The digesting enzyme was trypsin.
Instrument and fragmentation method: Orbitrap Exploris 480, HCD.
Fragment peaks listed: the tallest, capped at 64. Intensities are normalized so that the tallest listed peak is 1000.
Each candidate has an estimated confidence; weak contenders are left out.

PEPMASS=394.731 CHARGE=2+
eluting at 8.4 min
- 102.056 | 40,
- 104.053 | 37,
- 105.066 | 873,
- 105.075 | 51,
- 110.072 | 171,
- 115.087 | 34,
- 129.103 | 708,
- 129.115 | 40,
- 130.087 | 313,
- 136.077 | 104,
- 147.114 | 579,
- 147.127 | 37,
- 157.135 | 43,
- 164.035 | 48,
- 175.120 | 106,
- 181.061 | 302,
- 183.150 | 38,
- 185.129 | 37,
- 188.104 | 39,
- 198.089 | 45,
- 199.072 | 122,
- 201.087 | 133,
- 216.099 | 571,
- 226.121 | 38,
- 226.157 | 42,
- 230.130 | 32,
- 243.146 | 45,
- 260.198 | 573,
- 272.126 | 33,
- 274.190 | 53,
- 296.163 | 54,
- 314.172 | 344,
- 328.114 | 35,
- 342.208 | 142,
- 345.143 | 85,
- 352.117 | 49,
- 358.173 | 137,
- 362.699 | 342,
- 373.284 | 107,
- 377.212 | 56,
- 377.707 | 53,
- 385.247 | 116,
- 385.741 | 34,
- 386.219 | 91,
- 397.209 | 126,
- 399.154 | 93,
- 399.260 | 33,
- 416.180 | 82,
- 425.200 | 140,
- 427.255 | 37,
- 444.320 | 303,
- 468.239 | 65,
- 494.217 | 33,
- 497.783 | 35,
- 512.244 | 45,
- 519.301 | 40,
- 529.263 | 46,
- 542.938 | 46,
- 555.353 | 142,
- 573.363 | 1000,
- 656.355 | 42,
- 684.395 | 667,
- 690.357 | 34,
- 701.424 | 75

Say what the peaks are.
102.056 [imm(E)]; 129.103 [y1-H2O]; 130.087 [y1-NH3]; 147.114 [y1]; 157.135 [internal AI-CO]; 185.129 [internal AI]; 188.104 [a2]; 198.089 [b2-H2O]; 199.072 [b2-NH3]; 201.087 [internal EA]; 216.099 [b2]; 260.198 [y2]; 296.163 [internal EAI-H2O]; 314.172 [internal EAI]; 328.114 [b3-NH3]; 342.208 [y6-H2O^2]; 345.143 [b3]; 373.284 [y3]; 386.219 [parent-NH3^2]; 399.154 [b4-NH3]; 416.180 [b4]; 427.255 [internal EAII]; 444.320 [y4]; 529.263 [b5]; 555.353 [y5-H2O]; 573.363 [y5]; 684.395 [y6-NH3]; 701.424 [y6]

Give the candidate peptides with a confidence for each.
SQEAIIK
Assignment confidence: very high, 99%
Alternatives: none

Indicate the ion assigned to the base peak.
Assignment for m/z 573.363: y5, i.e. the last 5 residues (EAIIK), charge 1+.

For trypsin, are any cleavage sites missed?
None were missed.